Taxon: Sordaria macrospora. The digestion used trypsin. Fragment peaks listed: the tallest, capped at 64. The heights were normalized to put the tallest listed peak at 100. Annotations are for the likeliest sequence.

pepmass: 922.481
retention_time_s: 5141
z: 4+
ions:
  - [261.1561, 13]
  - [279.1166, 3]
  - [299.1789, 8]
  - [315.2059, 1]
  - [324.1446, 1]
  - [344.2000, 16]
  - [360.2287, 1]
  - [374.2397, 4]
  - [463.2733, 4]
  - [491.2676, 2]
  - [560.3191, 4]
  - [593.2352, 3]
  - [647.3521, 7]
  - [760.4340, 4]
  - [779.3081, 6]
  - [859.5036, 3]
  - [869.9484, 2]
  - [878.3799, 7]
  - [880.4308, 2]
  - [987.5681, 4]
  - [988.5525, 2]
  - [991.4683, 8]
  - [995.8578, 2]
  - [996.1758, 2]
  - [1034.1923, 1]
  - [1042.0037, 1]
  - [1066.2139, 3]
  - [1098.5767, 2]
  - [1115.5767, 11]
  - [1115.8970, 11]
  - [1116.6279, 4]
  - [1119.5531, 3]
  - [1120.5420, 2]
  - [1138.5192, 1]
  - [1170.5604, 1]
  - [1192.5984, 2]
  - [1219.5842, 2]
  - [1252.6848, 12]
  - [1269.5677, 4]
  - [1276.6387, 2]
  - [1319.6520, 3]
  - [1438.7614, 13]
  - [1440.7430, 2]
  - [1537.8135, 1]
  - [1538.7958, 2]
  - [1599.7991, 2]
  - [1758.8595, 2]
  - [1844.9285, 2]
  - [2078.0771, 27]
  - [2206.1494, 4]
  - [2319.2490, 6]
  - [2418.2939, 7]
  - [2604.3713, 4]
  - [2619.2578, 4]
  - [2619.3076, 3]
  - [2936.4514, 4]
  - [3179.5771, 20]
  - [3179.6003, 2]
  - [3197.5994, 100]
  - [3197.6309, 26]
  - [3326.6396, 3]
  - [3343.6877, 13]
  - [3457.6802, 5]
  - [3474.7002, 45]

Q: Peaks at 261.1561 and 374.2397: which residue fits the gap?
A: A residue mass of 113.0841, that of leucine or isoleucine (L/I), matches the observed gap of 113.0836.

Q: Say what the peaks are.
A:
y(2): 261.1561
y(3): 374.2397
y(4): 560.3191
y(5): 647.3521
y(6): 760.4340
y(7): 859.5036
y(8): 987.5681
y(10): 1252.6848
y(11): 1438.7614
y(12): 1537.8135
y(17): 2078.0771
y(18): 2206.1494
y(19): 2319.2490
y(20): 2418.2939
y(21): 2604.3713
y(26)^3: 1066.2139
y(27): 3343.6877
y(28): 3474.7002
b(3): 344.2000
b(4): 491.2676
b(10): 1269.5677
y(9)-17: 1098.5767
y(26)-17: 3179.6003
y(27)-17: 3326.6396
y(28)-17: 3457.6802
a(4): 463.2733
int(MF): 279.1166
int(HW): 324.1446
int(PDENHW): 779.3081

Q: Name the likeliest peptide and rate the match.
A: {"LVMFPDENHWVLKPENSLVWHQQVLSWINK": "99%"}

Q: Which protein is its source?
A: Dipeptidyl-peptidase V (SMACR_04565, A0A8S9A5Q7), residues 697 to 726.

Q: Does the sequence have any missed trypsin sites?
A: No, none.